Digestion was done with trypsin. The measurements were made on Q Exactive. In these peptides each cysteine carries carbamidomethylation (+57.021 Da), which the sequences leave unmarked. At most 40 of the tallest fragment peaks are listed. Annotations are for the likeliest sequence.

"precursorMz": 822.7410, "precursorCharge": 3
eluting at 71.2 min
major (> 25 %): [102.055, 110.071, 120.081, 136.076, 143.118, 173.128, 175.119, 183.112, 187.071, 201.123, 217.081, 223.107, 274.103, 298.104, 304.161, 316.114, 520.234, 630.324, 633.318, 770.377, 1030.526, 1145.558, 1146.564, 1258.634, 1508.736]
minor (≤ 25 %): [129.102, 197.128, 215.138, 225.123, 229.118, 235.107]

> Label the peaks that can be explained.
102.055 = E immonium; 110.071 = H immonium; 120.081 = F immonium; 136.076 = Y immonium; 173.128 = a2; 175.119 = y1; 183.112 = b2-H2O; 187.071 = internal-EG; 197.128 = internal-LT-H2O; 201.123 = b2; 215.138 = internal-LT; 217.081 = internal-SE; 229.118 = internal-ID; 274.103 = internal-SEG; 298.104 = internal-EGE-H2O; 304.161 = y2; 316.114 = internal-EGE; 520.234 = y4; 633.318 = y5; 770.377 = y6; 1030.526 = y8; 1145.558 = y9; 1146.564 = y9 isotope; 1258.634 = y10; 1508.736 = y12

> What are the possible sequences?
1. ISEGEELTVSYIDFLHLSEER, high, 99%

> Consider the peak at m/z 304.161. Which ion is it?
Identity of m/z 304.161: y2 - the last 2 residues (ER), charge 1+.

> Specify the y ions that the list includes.
y1, y2, y4, y5, y6, y8, y9, y10 and y12.

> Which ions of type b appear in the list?
b2.